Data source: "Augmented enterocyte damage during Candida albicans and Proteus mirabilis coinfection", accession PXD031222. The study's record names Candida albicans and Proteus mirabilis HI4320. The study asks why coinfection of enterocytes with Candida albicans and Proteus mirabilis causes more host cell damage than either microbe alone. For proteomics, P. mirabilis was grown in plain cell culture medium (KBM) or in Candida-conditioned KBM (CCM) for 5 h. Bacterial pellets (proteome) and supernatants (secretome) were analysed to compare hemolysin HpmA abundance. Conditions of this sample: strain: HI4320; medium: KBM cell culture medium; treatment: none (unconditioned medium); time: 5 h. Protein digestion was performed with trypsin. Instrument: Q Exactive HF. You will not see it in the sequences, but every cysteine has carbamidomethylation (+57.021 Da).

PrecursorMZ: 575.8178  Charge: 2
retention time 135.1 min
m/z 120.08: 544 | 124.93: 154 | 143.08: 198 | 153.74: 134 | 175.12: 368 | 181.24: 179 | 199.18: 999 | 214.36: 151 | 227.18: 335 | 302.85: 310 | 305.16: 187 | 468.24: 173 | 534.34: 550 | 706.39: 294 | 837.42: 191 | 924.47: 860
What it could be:
- LISMGDVLFR | secure, 99%
Precursor error: -0.5 ppm; Matched intensity: 77%; Taxon: Proteus mirabilis
Fragment assignments: a2 (199.18); y8 (924.47); y4 (534.34); immonium F (120.08); y1 (175.12); b2 (227.18); y6 (706.39); y7 (837.42); y2-NH3 (305.16)